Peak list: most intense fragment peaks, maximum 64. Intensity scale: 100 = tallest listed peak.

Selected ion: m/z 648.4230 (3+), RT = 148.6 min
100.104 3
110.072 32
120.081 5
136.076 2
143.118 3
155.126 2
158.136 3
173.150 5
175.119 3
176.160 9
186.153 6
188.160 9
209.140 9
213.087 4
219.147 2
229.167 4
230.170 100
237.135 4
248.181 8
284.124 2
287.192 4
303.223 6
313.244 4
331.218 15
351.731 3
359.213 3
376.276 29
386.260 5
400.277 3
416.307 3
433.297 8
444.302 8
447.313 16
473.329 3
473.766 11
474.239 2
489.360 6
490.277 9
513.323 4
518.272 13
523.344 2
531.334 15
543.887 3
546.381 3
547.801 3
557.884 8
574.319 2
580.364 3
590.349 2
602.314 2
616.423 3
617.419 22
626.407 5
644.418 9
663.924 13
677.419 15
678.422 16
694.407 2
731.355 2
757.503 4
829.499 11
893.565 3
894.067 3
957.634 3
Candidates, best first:
  [+229.1629]-TLSIIK[+229.1629]PDAVAK[+229.1629], firm, 99%
PTMs: a TMT 6/10/11-plex tag on the N-terminus, a TMT 6/10/11-plex tag on K6 and a TMT 6/10/11-plex tag on K12 | Elemental formula: C81[13C]12H162N17[15N]3O23 | Calculated mass: 1942.2435 Da | Mass error: +1.9 ppm | Intensity explained: 53% | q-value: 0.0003 | Order not fixed by the main ion series: P7-D8
Fragment assignments:
mz,ion
376.276,y1
447.313,y2
546.381,y3
617.419,y4
829.499,y6
331.218,b1
444.302,b2
531.334,b3
644.418,b4
757.503,b5
557.884,b6++
663.924,b8++
513.323,b3-H2O
626.407,b4-H2O
303.223,a1
416.307,a2
616.423,a4
284.124,int PDA
230.170,cleaved tag

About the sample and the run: Digestion protease: trypsin. Acquisition details: instrument Q Exactive HF, fragmentation HCD.